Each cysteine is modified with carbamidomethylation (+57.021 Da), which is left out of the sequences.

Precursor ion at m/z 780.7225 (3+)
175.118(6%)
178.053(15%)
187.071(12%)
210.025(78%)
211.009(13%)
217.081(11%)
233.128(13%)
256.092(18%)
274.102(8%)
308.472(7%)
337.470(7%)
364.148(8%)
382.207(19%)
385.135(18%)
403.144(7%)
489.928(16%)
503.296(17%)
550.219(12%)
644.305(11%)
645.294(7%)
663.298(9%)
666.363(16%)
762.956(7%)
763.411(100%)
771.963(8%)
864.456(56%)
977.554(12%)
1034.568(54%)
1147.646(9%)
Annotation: 175.118 (y1 +R); 503.296 (y5); 666.363 (y6 +Y); 763.411 (y7 +P); 382.207 (y7 2+); 864.456 (y8 +T); 977.554 (y9 +I); 1034.568 (y10 +G); 1147.646 (y11 +L); 187.071 (b2 +DA); 274.102 (b3 +S); 403.144 (b4 +E); 550.219 (b5 +F); 663.298 (b6 +I); 256.092 (b3-H2O); 385.135 (b4-H2O); 645.294 (b6-H2O); 217.081 (internal SE); 364.148 (internal SEF)
Best candidate: DASEFIFDGPNLGITPYGGLTR
Confidence: near certain, 99%
Molecular formula: C106H158N26O34
Intensity explained: 70%
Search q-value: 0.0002
Observed mass: 2339.146 Da
Order not shown by the fragments: D1-A2, F7-N11, G18-T21

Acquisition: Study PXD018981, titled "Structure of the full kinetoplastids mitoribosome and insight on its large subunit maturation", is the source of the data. Species listed for the study: Leishmania tarentolae and Trypanosoma cruzi cruzi. Cleavage enzyme: trypsin. The data come from Q Exactive.